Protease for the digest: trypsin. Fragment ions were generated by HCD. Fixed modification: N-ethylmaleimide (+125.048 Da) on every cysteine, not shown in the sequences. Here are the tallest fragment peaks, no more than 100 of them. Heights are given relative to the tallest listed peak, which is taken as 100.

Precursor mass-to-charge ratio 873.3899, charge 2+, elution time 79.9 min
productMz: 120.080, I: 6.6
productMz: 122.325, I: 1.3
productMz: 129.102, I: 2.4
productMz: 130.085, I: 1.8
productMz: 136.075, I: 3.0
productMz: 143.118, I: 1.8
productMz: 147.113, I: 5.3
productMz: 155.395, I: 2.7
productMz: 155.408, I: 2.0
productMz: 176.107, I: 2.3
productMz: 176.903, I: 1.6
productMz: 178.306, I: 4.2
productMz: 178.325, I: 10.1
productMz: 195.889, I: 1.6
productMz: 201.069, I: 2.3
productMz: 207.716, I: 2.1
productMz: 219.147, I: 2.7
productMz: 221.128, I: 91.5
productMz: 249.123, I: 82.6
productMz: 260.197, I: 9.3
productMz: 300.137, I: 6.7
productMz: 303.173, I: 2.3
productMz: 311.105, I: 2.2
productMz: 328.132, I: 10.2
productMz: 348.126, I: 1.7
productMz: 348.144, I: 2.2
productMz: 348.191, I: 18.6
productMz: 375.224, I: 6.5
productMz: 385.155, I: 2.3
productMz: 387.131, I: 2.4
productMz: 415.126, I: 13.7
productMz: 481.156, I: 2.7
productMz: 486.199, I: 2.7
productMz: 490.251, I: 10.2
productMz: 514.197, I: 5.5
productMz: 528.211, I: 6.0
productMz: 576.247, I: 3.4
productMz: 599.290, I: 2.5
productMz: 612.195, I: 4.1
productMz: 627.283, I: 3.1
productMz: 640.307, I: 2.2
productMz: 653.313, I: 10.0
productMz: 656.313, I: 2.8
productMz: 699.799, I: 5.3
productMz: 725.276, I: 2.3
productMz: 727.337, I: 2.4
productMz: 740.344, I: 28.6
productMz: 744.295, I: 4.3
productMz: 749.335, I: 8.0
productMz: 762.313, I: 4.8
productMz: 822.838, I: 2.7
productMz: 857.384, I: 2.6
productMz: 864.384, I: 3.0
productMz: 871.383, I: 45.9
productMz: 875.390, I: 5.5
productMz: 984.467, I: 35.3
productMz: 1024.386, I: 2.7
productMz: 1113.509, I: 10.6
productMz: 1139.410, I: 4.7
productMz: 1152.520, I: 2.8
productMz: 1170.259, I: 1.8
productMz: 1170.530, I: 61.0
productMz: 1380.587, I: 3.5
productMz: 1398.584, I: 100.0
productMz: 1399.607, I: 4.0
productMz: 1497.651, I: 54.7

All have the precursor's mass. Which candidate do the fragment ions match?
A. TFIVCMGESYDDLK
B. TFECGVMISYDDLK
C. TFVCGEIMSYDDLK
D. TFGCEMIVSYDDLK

Option C, TFVCGEIMSYDDLK.

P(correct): 99%
Fragment assignments: 120.080 imm(F), 129.102 y1-H2O, 130.085 y1-NH3, 136.075 imm(Y), 147.113 y1, 221.128 a2, 249.123 b2, 260.197 y2, 300.137 internal VC-CO, 328.132 internal VC, 348.191 b3, 375.224 y3, 385.155 internal VCG, 415.126 internal CGE, 481.156 internal SYDD, 490.251 y4, 514.197 internal VCGE, 528.211 internal CGEI, 576.247 b4, 653.313 y5, 699.799 y11²⁺, 740.344 y6, 744.295 b6-H2O, 749.335 y12²⁺, 762.313 b6, 857.384 b7-H2O, 864.384 precursor-H2O²⁺, 871.383 y7, 875.390 b7, 984.467 y8, 1113.509 y9, 1152.520 y10-H2O, 1170.530 y10, 1380.587 y11-H2O, 1398.584 y11, 1497.651 y12